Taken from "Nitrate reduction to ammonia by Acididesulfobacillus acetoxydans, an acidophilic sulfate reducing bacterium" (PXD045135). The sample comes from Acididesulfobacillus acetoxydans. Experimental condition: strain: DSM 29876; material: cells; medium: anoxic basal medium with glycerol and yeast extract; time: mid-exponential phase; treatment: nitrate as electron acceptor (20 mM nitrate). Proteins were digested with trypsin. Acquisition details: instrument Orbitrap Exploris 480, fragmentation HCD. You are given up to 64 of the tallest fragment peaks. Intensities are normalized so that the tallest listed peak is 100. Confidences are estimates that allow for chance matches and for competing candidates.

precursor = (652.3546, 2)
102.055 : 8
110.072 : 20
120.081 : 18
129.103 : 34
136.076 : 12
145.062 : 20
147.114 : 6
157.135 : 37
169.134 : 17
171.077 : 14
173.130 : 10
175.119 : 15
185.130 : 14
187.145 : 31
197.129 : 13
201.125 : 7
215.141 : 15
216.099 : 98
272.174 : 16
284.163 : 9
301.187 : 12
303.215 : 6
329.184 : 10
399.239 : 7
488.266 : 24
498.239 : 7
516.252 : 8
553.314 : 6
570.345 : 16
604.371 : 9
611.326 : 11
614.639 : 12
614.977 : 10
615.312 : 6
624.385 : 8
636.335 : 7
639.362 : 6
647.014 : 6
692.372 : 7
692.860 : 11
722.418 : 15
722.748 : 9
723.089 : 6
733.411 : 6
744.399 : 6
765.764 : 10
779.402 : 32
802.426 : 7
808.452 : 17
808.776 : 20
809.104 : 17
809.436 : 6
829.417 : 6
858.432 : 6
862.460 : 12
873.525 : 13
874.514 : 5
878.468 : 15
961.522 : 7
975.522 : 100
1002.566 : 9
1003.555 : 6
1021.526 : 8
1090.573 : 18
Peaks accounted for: 102.055 [immonium E] | 129.103 [y1-H2O] | 145.062 [b2] | 147.114 [y1] | 216.099 [b3] | 284.163 [int PVS] | 301.187 [a4] | 329.184 [b4] | 488.266 [y9++] | 516.252 [int PVSMT] | 692.372 [y6] | 779.402 [y7] | 878.468 [y8] | 975.522 [y9]
Putative IDs: {"SGALPVSMTIAEK": "almost certain, 99%"}
Modifications: none; Molecular formula: C56H98N14O19S; Calculated mass: 1302.6853 Da; Explained intensity: 40%; Protein match: Protein translocase subunit SecD (secD, A0A8S0WYV4); Observed mass: 1302.695 Da